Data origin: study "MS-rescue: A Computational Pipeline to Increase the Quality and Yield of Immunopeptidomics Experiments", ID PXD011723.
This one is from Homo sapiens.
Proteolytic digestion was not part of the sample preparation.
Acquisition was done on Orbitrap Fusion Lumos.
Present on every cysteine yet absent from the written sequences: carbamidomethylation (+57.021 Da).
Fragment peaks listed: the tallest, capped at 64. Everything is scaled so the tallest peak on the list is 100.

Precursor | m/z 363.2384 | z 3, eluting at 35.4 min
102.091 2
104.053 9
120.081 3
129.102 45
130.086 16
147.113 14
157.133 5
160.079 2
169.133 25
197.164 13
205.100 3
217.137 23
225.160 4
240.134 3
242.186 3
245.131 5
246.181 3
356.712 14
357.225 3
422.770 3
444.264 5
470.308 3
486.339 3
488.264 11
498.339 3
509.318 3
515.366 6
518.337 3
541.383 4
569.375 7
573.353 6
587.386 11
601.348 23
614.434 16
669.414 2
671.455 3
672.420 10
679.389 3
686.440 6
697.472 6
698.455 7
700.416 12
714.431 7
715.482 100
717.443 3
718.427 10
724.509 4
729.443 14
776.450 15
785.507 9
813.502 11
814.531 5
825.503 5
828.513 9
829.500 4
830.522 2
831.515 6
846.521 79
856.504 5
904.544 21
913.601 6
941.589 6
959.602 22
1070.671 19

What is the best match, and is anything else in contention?
KLMTVRIVK (confidence 0.99)

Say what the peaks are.
104.053: imm(M)
129.102: y1-H2O
130.086: y1-NH3
147.113: y1
217.137: int(LM-CO)
225.160: b2-NH3
242.186: b2
245.131: int(LM)
246.181: y2
356.712: b6-NH3(2+)
357.225: int(TVR)
470.308: int(TVRI)
488.264: int(MTVR)
498.339: y4-NH3
515.366: y4
614.434: y5
697.472: y6-H2O
698.455: y6-NH3
715.482: y6
729.443: b6
825.503: b7-NH3
828.513: y7-H2O
829.500: y7-NH3
846.521: y7
913.601: a8
941.589: b8
959.602: y8

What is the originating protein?
Small ribosomal subunit protein uS7 (RPS5, P46782), residues 86 to 94.